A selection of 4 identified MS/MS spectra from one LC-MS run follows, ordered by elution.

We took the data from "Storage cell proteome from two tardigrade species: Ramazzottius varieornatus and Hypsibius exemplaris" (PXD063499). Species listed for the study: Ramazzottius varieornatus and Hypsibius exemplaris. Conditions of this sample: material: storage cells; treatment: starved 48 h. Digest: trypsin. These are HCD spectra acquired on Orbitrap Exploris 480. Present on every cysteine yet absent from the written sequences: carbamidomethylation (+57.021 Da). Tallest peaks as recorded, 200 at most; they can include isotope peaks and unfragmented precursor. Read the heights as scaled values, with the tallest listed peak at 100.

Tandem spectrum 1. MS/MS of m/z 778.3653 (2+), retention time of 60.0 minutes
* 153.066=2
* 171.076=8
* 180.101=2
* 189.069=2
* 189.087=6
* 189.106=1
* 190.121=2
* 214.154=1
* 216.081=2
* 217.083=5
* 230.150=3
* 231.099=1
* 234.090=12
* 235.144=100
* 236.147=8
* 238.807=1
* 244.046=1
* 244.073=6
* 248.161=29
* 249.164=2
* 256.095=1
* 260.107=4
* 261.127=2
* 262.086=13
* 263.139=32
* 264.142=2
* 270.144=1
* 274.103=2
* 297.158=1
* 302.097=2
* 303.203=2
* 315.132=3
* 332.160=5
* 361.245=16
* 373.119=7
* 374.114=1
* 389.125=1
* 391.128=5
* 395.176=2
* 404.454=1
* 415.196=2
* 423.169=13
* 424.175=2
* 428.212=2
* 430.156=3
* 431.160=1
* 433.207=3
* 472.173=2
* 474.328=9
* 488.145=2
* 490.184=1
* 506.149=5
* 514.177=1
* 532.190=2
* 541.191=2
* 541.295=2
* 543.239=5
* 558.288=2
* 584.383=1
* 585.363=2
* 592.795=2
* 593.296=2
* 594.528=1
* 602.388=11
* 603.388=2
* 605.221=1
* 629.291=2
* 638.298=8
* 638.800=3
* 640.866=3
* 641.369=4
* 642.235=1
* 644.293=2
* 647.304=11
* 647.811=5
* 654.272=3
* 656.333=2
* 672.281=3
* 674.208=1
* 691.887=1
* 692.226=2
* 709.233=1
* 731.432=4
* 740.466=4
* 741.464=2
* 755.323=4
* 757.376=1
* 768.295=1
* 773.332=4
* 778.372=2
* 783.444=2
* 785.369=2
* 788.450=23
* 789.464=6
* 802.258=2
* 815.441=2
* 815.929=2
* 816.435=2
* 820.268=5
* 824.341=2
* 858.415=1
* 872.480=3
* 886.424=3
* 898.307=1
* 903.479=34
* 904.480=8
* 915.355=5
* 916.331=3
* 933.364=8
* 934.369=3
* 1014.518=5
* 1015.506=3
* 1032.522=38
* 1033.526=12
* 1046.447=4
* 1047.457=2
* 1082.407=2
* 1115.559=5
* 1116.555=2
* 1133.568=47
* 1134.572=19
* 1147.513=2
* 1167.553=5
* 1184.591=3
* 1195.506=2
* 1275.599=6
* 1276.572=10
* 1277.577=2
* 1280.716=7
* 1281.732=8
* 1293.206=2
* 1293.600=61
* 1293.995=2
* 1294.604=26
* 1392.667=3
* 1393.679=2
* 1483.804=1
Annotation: 248.161 -> y2 +TK; 361.245 -> y3 +I; 474.328 -> y4 +L; 602.388 -> y5 +Q; 731.432 -> y6 +E; 788.450 -> y7 +G; 903.479 -> y8 +D; 1032.522 -> y9 +E; 1133.568 -> y10 +T; 1293.600 -> y11 +C; 647.304 -> y11++; 1392.667 -> y12 +V; 263.139 -> b2 +YV; 423.169 -> b3 +C; 1082.407 -> b9; 230.150 -> y2-H2O; 585.363 -> y5-NH3; 1014.518 -> y9-H2O; 1115.559 -> y10-H2O; 558.288 -> y10-H2O++; 1275.599 -> y11-H2O; 1276.572 -> y11-NH3; 638.298 -> y11-H2O++; 235.144 -> a2; 395.176 -> a3; 778.372 -> precursor++; 231.099 -> internal TE; 234.090 -> internal CT-CO; 244.073 -> internal CT-H2O; 260.107 -> internal VC; 262.086 -> internal CT; 302.097 -> internal EDG; 315.132 -> internal GEQ; 373.119 -> internal CTE-H2O; 391.128 -> internal CTE; 428.212 -> internal GEQL; 430.156 -> internal DGEQ; 236.147 -> a2 isotope; 249.164 -> y2 isotope; 264.142 -> b2 isotope; 424.175 -> b3 isotope; 431.160 -> internal DGEQ isotope; 603.388 -> y5 isotope; 638.800 -> y11-H2O++ isotope; 647.811 -> y11++ isotope; 904.480 -> y8 isotope; 1033.526 -> y9 isotope; 1116.555 -> y10-H2O isotope; 1134.572 -> y10 isotope; 1277.577 -> y11-NH3 isotope; 1294.604 -> y11 isotope; 1393.679 -> y12 isotope
Ranking: {"YVCTEDGEQLITK": "90%"}
Species: Ramazzottius varieornatus

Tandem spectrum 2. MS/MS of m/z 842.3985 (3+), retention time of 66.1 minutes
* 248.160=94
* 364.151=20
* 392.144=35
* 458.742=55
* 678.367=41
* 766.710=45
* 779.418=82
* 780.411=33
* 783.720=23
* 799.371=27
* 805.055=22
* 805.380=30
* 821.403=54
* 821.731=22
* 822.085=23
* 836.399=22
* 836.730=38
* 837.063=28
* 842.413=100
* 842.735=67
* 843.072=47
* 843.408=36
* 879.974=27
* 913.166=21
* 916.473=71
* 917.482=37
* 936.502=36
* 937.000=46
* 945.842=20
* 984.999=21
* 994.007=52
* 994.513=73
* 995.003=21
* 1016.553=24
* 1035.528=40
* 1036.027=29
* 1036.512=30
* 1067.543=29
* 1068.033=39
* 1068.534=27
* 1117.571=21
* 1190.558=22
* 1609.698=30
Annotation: 248.160 -> y2 +TK; 678.367 -> y6; 779.418 -> y7 +T; 916.473 -> y8 +H; 458.742 -> y8++; 936.502 -> y17++; 994.007 -> y18++ +D; 1067.543 -> y19++ +M(+15.99); 392.144 -> b3 +(+42.01)-ADY; 1609.698 -> b14; 984.999 -> y18-H2O++; 1035.528 -> y19-CH4SO++; 364.151 -> a3; 836.399 -> precursor-H2O+++; 836.730 -> precursor-NH3+++; 837.063 -> precursor-NH3+++ isotope; 917.482 -> y8 isotope; 937.000 -> y17++ isotope; 994.513 -> y18++ isotope; 1036.027 -> y19-CH4SO++ isotope
Ranking: {"(+42.01)-ADYM(+15.99)DNGTDRVTLVHTTVTETK": "90%"}
Species: Ramazzottius varieornatus

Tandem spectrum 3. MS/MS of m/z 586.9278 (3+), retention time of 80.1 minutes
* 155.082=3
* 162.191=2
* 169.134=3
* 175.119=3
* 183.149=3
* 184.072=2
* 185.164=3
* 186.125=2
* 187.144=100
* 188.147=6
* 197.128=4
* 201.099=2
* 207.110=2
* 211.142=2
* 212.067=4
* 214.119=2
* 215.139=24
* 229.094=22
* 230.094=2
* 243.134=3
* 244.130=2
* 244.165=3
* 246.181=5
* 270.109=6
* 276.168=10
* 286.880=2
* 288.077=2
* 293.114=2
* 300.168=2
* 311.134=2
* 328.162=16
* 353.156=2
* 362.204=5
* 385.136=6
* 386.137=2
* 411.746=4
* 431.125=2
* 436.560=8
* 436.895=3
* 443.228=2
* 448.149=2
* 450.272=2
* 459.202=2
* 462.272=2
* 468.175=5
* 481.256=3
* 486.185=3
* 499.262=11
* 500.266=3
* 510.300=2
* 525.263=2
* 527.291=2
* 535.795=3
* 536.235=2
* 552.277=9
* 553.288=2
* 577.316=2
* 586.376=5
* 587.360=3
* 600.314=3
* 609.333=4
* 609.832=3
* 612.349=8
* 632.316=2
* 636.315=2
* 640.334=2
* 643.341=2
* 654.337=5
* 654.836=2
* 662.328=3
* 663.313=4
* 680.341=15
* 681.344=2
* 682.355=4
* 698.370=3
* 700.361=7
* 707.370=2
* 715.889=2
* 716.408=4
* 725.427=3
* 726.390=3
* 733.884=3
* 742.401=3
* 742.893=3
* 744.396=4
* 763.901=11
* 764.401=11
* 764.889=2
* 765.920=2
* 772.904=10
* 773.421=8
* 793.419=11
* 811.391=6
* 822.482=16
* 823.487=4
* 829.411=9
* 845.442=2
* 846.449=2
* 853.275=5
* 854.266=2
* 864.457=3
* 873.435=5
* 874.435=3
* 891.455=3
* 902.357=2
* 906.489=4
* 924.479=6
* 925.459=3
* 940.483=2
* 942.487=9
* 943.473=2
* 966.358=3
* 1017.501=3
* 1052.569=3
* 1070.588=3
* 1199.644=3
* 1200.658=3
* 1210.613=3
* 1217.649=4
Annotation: 175.119 -> y1 +R; 276.168 -> y2 +T; 552.277 -> y4 +FE; 680.341 -> y5 +Q; 793.419 -> y6 +L; 906.489 -> y7 +I; 448.149 -> b4; 853.275 -> b7 +M(+15.99)EE; 966.358 -> b8 +I; 662.328 -> y5-H2O; 663.313 -> y5-NH3; 155.082 -> b2-CH4SO; 431.125 -> b4-NH3; 902.357 -> b8-CH4SO; 681.344 -> y5 isotope
Ranking: {"AM(+15.99)NDM(+15.99)EEILQFETR": "90%"}
Species: Ramazzottius varieornatus

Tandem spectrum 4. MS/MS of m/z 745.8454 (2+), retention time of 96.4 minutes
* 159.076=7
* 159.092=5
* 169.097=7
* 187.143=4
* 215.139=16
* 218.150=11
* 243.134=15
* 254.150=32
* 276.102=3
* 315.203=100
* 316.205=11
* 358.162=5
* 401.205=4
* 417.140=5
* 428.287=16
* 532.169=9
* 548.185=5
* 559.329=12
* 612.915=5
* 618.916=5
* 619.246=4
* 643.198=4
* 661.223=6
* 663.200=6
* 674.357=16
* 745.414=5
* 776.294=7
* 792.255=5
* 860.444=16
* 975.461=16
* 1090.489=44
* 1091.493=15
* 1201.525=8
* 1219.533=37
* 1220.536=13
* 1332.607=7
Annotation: 218.150 -> y2 +AK; 315.203 -> y3 +P; 428.287 -> y4 +L; 559.329 -> y5 +M; 674.357 -> y6 +D; 860.444 -> y7 +W; 975.461 -> y8 +D; 1090.489 -> y9 +D; 1219.533 -> y10 +E; 1332.607 -> y11 +L; 159.076 -> b2 +GT; 401.205 -> b4 +LE; 1201.525 -> y10-H2O; 254.150 -> b3-H2O; 169.097 -> internal PA; 187.143 -> internal TL-CO; 215.139 -> internal TL; 243.134 -> internal LE; 358.162 -> internal LED; 417.140 -> internal DDW; 532.169 -> internal DDWD; 548.185 -> internal DWDM; 159.092 -> Imm-W; 316.205 -> y3 isotope; 1091.493 -> y9 isotope; 1220.536 -> y10 isotope
Ranking: {"GTLEDDWDMLPAK": "99%"}
Species: Ramazzottius varieornatus